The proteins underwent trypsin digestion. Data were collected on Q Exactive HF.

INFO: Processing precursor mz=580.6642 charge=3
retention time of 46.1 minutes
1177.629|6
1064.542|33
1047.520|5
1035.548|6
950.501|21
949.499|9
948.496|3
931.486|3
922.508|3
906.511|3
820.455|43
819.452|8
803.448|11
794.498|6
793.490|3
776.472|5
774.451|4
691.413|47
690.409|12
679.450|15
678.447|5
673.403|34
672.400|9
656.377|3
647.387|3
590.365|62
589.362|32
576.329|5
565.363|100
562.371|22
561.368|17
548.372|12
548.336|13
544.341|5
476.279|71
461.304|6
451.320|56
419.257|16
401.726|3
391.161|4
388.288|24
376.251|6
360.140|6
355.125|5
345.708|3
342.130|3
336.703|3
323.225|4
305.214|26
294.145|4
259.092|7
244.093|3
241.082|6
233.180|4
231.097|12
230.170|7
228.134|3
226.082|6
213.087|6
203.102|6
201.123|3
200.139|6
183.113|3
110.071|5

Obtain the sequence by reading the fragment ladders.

Precursor m/z 580.6642 at 3+ works out to 1738.971 Da neutral mass.

y ions, from the C-terminus, starting at water plus a proton (19.018):
y1 451.320: +432.302 = K(+304.21)
y2 565.363: +114.043 = N
y3 678.447: +113.084 = L/I
What is left from the last y ion to MH+: 1061.53 = an unread stretch

Series: b; read from: N-terminus; start: a proton (1.007):
b1 419.257: +418.250 = N with the terminal +304.21
b2 476.279: +57.022 = G
b3 589.362: +113.083 = L/I
b4 690.409: +101.047 = T
b5 819.452: +129.043 = E
b6 948.496: +129.044 = E

The complement of y 678.447 lies 114.04 from b 948.496: N

We match the spectrum to [TMTpro]-NGITEENLNK[TMTpro], calculated mass 1738.971 Da. Note that the steps do not separate L from I.

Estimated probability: 99%
Identified fragments:
* 451.320 = y1
* 565.363 = y2
* 678.447 = y3
* 419.257 = b1
* 476.279 = b2
* 589.362 = b3
* 690.409 = b4
* 819.452 = b5
* 948.496 = b6
* 548.336 = y2-NH3
* 672.400 = b4-H2O
* 561.368 = a3
* 342.130 = internal-TEE-H2O
* 360.140 = internal-TEE
* 305.214 = cleaved tag